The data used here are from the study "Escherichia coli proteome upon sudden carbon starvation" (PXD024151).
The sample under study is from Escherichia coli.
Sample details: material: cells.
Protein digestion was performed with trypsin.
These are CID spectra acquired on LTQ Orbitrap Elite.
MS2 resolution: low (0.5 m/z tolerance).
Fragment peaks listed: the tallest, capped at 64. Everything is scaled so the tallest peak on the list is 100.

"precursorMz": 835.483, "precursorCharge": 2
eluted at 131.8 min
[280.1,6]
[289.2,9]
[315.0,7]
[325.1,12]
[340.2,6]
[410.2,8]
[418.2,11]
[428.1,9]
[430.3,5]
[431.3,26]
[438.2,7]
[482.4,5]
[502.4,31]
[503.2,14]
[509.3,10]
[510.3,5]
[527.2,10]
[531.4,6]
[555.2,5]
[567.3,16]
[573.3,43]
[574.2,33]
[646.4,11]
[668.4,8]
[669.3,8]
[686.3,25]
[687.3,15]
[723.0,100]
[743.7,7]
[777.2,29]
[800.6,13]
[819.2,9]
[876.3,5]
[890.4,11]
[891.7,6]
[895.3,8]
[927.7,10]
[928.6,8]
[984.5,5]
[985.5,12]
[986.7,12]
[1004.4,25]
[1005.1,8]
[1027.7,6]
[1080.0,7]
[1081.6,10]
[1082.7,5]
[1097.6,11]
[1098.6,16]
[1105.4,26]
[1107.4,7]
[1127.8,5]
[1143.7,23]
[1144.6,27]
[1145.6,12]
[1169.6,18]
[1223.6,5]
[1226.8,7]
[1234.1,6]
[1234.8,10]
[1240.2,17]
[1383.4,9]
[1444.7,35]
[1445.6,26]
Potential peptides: {"SLNLVSEQLLAANGLK": 0.99}
Monoisotopic mass: 1668.9410 Da | Matched intensity: 26% | Cleavages seen: 8 of 15 | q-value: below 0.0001 | Precursor neutral mass: 1668.951 Da | Residues the ladder does not order: S1-N3, S6-E7, Q8-L9, N13-K16
Explained peaks:
[280.1,6] "none"
[289.2,9] "none"
[315.0,7] "b3"
[325.1,12] "none"
[340.2,6] "none"
[410.2,8] "b4-H2O"
[418.2,11] "none"
[428.1,9] "b4"
[430.3,5] "none"
[431.3,26] "y4"
[438.2,7] "none"
[482.4,5] "none"
[502.4,31] "y5"
[503.2,14] "y5+i"
[509.3,10] "b5-H2O"
[510.3,5] "none"
[527.2,10] "b5"
[531.4,6] "none"
[555.2,5] "none"
[567.3,16] "none"
[573.3,43] "y6"
[574.2,33] "none"
[646.4,11] "none"
[668.4,8] "y7-H2O"
[669.3,8] "none"
[686.3,25] "y7"
[687.3,15] "none"
[723.0,100] "none"
[743.7,7] "none"
[777.2,29] "none"
[800.6,13] "none"
[819.2,9] "none"
[876.3,5] "none"
[890.4,11] "none"
[891.7,6] "none"
[895.3,8] "none"
[927.7,10] "y9"
[928.6,8] "none"
[984.5,5] "b9"
[985.5,12] "none"
[986.7,12] "none"
[1004.4,25] "none"
[1005.1,8] "none"
[1027.7,6] "none"
[1080.0,7] "none"
[1081.6,10] "none"
[1082.7,5] "none"
[1097.6,11] "b10"
[1098.6,16] "none"
[1105.4,26] "none"
[1107.4,7] "none"
[1127.8,5] "none"
[1143.7,23] "y11"
[1144.6,27] "none"
[1145.6,12] "none"
[1169.6,18] "none"
[1223.6,5] "none"
[1226.8,7] "none"
[1234.1,6] "none"
[1234.8,10] "none"
[1240.2,17] "none"
[1383.4,9] "none"
[1444.7,35] "none"
[1445.6,26] "none"